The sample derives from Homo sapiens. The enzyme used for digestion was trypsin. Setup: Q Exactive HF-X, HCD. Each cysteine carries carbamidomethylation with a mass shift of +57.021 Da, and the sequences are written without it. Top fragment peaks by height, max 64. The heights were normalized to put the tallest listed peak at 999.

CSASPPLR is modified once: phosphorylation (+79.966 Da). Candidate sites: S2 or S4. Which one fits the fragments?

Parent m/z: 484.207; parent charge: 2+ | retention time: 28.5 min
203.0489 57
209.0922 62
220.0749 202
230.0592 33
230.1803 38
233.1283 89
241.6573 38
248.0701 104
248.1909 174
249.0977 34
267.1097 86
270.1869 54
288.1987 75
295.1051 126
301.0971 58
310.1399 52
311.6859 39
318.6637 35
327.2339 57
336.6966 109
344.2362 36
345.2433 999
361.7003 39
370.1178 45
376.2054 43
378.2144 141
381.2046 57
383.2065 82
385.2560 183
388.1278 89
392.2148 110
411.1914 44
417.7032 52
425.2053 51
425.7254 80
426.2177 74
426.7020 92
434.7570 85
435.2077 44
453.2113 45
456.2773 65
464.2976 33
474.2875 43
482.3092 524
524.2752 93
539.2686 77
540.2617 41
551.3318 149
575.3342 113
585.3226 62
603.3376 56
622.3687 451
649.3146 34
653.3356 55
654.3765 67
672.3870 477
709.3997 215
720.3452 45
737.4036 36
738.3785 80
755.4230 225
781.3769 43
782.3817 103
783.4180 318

Result: site S4, CSAS[+79.9663]PPLR. Judged by b2+ at 248.0701 and y6+ at 720.3452, the fit is to S4 and not to S2.

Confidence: 0.99
Interpreted peaks: 482.3092 [y4+], 622.3687 [y6-H3PO4+], 709.3997 [y7-H3PO4+], 220.0749 [a2+], 385.2560 [y3+], 551.3318 [y5-H3PO4+], 248.0701 [b2+], 388.1278 [b4-H3PO4+], 301.0971 [b3-H2O+], 720.3452 [y6+], 311.6859 [y6-H3PO4++], 241.6573 [y4++], 230.0592 [b2-H2O+], 464.2976 [y4-H2O+]